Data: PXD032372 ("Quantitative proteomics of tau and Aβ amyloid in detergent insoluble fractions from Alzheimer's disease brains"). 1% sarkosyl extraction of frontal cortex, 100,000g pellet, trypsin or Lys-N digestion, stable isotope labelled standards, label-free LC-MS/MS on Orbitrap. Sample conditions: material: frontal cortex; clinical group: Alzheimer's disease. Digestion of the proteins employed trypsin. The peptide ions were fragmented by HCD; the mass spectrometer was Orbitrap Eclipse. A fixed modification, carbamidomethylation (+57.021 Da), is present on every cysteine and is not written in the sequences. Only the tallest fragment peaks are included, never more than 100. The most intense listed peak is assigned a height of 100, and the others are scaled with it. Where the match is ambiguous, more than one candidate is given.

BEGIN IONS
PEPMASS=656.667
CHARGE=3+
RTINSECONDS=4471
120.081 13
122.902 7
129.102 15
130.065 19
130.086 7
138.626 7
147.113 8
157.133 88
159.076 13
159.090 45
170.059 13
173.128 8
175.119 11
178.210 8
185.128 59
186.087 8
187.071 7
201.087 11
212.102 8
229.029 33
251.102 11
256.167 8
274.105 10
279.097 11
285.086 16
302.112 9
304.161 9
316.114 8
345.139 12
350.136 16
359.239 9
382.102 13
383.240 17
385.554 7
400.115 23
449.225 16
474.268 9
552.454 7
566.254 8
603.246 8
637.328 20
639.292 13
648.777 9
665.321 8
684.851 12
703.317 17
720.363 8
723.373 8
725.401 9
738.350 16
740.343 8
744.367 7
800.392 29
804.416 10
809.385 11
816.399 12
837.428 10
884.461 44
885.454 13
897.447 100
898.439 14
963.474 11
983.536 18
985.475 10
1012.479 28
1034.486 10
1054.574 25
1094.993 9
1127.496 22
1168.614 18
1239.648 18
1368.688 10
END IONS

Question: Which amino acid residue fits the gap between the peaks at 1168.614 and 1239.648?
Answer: That is a gap of 71.034, so it matches alanine (A) (residue mass 71.037).

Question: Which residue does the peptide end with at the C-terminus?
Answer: Lysine, K.

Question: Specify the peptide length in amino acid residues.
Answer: Length: 19 residues.

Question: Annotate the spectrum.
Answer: y1 +K at 147.11 | y3 +HV at 383.24 | y7 at 884.46 | y8 +V at 983.54 | y9 +A at 1054.57 | y10 +N at 1168.61 | y11 +A at 1239.65 | y12 +E at 1368.69 | y12^2+ at 684.85 | y13^2+ +A at 720.36 | b2 +AL at 185.13 | b3 +A at 256.17 | b9 at 800.39 | b11 +NA at 985.48 | y1-18 at 129.10 | y1-17 at 130.09 | a2 at 157.13 | internal SAD at 274.11 | internal DAE at 316.11 | internal ASAD at 345.14

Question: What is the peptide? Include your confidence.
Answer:
  ALASADAEANAVCEIVHVK (firm, 99%)
Probably mixed in: DYAFIHFDER, charge 2, m/z 656.80; its peaks: y1 at 175.12 | b2 at 279.10 | y2 at 304.16 | b3 at 350.14 | y4 at 566.25 | y5 at 703.32 | y6 at 816.40 | y7 at 963.47